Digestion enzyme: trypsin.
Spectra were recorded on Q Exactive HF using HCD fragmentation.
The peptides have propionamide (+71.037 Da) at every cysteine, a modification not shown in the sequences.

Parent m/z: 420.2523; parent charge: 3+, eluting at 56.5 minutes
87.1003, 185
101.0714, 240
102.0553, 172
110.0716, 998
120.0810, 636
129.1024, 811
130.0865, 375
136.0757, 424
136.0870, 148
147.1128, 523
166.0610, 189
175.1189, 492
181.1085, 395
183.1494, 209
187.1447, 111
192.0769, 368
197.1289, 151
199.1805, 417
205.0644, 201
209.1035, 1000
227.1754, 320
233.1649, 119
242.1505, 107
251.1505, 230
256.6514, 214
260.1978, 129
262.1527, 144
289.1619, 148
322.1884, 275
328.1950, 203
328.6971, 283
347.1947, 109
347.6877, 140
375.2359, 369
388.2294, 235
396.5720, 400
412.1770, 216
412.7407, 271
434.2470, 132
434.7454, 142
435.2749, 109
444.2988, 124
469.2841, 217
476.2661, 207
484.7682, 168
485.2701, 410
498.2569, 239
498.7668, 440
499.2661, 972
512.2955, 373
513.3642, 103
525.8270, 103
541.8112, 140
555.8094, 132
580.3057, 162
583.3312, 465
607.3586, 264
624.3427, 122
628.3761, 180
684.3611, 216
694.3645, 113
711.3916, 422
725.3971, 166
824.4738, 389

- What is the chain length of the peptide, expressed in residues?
  Number of residues: 11.

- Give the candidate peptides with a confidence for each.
  AHLLLQAHLSR
Posterior probability: 99%
Not ruled out: none found

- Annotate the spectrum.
  imm(Q) at 101.0714; imm(H) at 110.0716; y1 at 175.1189; a2 at 181.1085; b2 at 209.1035; y4(2+) at 256.6514; y2 at 262.1527; b3 at 322.1884; y6-18(2+) at 347.1947; y6-17(2+) at 347.6877; y3 at 375.2359; y10(3+) at 396.5720; y7(2+) at 412.7407; b8-17(2+) at 434.2470; b8-17(2+) 13C at 434.7454; b4 at 435.2749; y8(2+) at 469.2841; y4 at 512.2955; y9(2+) at 525.8270; y5 at 583.3312; y6-17 at 694.3645; y6 at 711.3916; y7 at 824.4738